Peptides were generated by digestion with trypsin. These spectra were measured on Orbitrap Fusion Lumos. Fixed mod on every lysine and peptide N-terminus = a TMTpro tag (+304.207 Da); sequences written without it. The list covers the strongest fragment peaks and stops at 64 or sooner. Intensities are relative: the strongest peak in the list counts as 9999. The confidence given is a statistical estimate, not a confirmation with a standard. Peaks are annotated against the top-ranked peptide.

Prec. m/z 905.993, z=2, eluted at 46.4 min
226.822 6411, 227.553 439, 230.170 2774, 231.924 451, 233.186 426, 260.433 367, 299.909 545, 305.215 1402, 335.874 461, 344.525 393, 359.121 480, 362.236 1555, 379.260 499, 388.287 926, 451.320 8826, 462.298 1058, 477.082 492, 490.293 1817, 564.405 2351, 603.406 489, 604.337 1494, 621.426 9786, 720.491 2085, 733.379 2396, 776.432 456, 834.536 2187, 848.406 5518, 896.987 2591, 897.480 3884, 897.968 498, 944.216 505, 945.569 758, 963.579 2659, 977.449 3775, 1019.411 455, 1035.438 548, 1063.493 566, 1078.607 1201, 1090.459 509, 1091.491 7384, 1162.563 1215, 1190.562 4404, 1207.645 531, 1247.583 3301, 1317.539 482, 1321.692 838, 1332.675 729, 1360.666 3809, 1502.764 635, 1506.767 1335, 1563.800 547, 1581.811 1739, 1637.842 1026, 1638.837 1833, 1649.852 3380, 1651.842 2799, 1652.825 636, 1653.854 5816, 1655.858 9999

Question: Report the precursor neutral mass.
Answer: (m/z − 1.00728) × 2 = 1809.971 Da.

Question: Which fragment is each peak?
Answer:
mz,ion
451.320,y1 +K
564.405,y2 +I
621.426,y3 +G
720.491,y4 +V
834.536,y5 +N
963.579,y6 +Q(+0.98)
1078.607,y7 +D
1207.645,y8 +E
1321.692,y9 +N
362.236,b1 +G
490.293,b2 +Q
604.337,b3 +N
733.379,b4 +E
848.406,b5 +D
977.449,b6 +Q(+0.98)
1091.491,b7 +N
1190.562,b8 +V
1247.583,b9 +G
1360.666,b10 +I
462.298,a2
1063.493,a7
1162.563,a8
1332.675,a10
896.987,prec-H2O^2
897.480,prec-NH3^2
359.121,int(NED)
305.215,intact tag

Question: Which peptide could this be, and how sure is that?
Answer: GQNEDQ(+0.98)NVGIK
Estimated probability: 0.99

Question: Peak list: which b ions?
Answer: b1, b2, b3, b4, b5, b6, b7, b8, b9 and b10.